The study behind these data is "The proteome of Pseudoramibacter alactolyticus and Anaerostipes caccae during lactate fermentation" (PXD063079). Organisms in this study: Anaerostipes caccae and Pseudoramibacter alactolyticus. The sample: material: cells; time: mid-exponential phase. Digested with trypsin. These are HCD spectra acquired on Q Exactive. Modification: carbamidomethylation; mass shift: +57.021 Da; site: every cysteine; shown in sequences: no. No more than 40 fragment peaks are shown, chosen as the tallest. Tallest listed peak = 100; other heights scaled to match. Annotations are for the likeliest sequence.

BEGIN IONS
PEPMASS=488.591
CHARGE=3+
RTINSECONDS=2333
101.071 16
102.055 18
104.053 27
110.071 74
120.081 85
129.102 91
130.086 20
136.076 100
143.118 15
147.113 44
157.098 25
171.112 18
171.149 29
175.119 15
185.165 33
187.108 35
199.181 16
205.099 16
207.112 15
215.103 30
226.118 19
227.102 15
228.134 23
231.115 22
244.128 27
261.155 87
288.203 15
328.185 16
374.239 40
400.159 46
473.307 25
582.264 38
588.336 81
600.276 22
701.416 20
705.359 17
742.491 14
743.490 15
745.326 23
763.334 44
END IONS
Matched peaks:
147.11: y(1)
261.16: y(2)
374.24: y(3)
473.31: y(4)
588.34: y(5)
701.42: y(6)
400.16: b(3)
600.28: b(5)
763.33: b(6)
129.10: y(1)-H2O
130.09: y(1)-NH3
244.13: y(2)-NH3
582.26: b(5)-H2O
745.33: b(6)-H2O
187.11: internal-DV-CO
215.10: internal-DV
228.13: internal-IN
328.19: internal-LDV
110.07: immonium H
120.08: immonium F
136.08: immonium Y
Ranked matches: {"FDHLSYLDVINK": "99%"}
Elemental formula: C68H102N16O20 | Calculated monoisotopic mass: 1462.7456 Da | Share of listed intensity explained: 73% | Bonds covered: 8 of 11 | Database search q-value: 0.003